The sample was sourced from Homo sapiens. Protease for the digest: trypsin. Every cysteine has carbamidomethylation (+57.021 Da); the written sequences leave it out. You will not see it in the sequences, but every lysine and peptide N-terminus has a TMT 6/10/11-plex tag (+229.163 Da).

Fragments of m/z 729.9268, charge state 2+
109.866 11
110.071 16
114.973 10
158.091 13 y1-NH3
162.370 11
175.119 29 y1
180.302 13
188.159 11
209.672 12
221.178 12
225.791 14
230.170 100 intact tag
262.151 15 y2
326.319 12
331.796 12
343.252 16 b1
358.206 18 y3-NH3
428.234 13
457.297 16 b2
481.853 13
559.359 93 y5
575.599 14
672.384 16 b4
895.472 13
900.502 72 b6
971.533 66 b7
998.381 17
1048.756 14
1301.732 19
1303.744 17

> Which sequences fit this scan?
LNQSLDALLSR - 99%

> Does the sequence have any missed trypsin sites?
Missed cleavages: none.

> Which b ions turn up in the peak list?
b1, b2, b4, b6 and b7.

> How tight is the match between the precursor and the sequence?
The theoretical value, m/z 729.9275, yields a relative error of -1.0 ppm.